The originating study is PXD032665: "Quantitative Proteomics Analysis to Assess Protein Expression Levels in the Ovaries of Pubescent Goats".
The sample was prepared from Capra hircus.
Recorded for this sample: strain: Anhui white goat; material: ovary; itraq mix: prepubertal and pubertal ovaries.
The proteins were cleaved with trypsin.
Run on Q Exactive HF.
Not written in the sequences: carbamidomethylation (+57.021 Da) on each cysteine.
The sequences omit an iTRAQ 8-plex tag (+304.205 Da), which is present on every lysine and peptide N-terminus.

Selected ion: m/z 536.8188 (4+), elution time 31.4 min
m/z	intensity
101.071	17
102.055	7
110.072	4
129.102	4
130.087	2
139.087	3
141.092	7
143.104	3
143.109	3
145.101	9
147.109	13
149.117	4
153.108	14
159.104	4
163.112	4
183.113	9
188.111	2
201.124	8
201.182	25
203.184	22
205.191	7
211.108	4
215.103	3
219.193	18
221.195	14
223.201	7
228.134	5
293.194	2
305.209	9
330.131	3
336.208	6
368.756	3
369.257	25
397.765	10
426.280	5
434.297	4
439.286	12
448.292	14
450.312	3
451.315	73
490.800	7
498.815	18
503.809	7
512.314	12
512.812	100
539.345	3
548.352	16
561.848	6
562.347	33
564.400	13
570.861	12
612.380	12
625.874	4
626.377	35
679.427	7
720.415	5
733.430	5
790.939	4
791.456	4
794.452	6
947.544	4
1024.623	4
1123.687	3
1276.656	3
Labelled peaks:
- y1 +K, 451.315
- y2 +I, 564.400
- y3 +D, 679.427
- y4 +D, 794.452
- b1 2+ +K, 369.257
- b2 2+ +G, 397.765
- b3 2+ +T, 448.292
- b4 +E, 1024.623
- b4 2+, 512.812
- b5 +V, 1123.687
- b5 2+, 562.347
- b6 2+ +Q, 626.377
- b8 2+ +VD, 733.430
- b9 2+ +D, 790.939
- b3-H2O 2+, 439.286
- b4-H2O 2+, 503.809
- internal-VD, 215.103
- internal-VQ, 228.134
- immonium Q, 101.071
- immonium E, 102.055
- whole tag, 305.209
Proposed peptide: KGTEVQVDDIK
Confidence: firm
Next best: none found
PTMs: only the fixed ones | Monoisotopic mass: 2143.2617 Da | Error: -7.2 ppm | Intensity explained: 55% | Bonds covered: 10 of 10 | Protein match: RuvB-like helicase (RUVBL2, A0A8C2XW35) | Residues: 417-427 | Taxon: Capra hircus | Order not fixed by the main ion series: none